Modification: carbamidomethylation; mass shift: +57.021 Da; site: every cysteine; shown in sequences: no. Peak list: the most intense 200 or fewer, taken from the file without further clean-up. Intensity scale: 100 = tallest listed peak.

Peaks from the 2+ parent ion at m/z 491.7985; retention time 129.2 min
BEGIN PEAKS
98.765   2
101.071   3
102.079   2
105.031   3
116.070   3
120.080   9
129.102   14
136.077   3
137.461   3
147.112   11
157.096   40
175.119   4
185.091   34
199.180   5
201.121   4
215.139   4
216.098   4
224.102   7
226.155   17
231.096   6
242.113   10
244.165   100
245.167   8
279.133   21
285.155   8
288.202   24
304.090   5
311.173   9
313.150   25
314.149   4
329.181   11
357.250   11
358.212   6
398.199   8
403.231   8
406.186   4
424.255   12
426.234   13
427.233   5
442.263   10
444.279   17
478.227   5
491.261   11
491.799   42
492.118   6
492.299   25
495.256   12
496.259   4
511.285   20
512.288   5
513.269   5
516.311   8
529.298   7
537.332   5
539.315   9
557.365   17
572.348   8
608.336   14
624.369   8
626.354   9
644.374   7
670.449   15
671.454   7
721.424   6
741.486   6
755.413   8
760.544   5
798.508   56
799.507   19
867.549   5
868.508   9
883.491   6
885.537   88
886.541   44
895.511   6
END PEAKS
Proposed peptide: PSGAILSLPK - confident, 99%
Elemental formula: C45H79N11O13
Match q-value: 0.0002
Source protein: ER membrane protein complex subunit 1 (EMC1, Q8N766)
Protein's organism: Homo sapiens
Assignments: y1-H2O at 129.102, y1 at 147.112, a2 at 157.096, b2 at 185.091, int LS at 201.121, int SGA at 216.098, b3-H2O at 224.102, y2-H2O at 226.155, b3 at 242.113, y2 at 244.165, y2 M+1 at 245.167, a4 at 285.155, b4 at 313.150, int SGAI at 329.181, y3 at 357.250, b5 at 426.234, b5 M+1 at 427.233, y4 at 444.279, precursor²⁺ at 491.799, precursor²⁺ M+1 at 492.299, b6 at 539.315, y5 at 557.365, b7-H2O at 608.336, b7 at 626.354, y6 at 670.449, y6 M+1 at 671.454, b8-H2O at 721.424, y7 at 741.486, y8 at 798.508, y8 M+1 at 799.507, y9-NH3 at 868.508, y9 at 885.537, y9 M+1 at 886.541

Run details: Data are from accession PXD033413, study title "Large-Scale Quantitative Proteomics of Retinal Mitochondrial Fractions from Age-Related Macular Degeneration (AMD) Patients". Sample: Homo sapiens. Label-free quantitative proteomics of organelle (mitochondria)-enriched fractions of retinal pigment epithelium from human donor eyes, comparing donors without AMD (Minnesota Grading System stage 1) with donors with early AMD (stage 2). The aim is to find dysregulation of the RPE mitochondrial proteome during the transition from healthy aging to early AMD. Recorded for this sample: material: retinal pigment epithelium, organelle-enriched fraction; clinical group: no AMD (Minnesota Grading System stage 1). The enzyme used for digestion was trypsin. The experiment used Orbitrap Fusion Lumos as its mass spectrometer.